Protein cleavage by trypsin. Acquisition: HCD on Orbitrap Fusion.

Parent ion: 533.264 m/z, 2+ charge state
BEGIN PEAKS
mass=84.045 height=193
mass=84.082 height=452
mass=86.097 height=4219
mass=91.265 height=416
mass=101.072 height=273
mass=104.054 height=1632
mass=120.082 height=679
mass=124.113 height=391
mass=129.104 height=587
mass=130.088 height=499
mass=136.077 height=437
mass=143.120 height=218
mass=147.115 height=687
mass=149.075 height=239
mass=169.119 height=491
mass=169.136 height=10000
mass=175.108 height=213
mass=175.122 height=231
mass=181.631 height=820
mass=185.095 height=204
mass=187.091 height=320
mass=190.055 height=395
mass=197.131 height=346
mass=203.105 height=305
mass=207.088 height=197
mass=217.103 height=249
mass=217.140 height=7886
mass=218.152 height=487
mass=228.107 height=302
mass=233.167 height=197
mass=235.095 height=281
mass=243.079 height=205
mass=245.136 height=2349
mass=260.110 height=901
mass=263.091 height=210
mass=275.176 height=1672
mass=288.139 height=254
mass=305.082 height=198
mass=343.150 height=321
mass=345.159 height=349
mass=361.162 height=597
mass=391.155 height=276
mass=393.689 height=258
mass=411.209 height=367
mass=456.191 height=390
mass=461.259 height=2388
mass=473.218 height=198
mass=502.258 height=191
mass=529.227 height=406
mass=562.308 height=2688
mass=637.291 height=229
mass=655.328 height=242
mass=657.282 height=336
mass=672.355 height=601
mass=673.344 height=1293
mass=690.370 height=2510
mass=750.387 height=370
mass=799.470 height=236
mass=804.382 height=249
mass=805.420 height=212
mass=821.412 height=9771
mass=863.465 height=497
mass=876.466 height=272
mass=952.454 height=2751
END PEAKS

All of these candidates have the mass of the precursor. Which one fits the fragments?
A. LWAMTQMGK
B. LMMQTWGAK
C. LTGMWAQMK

It is B, LMMQTWGAK. Tally of matched b and y ions: 3 for A, 10 for B and 2 for C.

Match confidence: secure
Interpreted peaks:
  821.412 y7
  217.140 a2
  86.097 immonium L/I
  952.454 y8
  562.308 y5
  690.370 y6
  461.259 y4
  245.136 b2
  275.176 y3
  104.054 immonium M
  673.344 y6-NH3
  260.110 int. MQ
  147.115 y1
  672.355 y6-H2O
  361.162 int. MQT
  129.104 y1-H2O
  130.088 y1-NH3
  218.152 y2
  84.082 immonium K-NH3
  411.209 y7^2
  345.159 int. TWG
  343.150 int. MQT-H2O
  235.095 int. MM-CO
  391.155 int. MMQ
  101.072 immonium Q
  288.139 int. TW
  804.382 y7-NH3
  263.091 int. MM
  84.045 immonium Q-NH3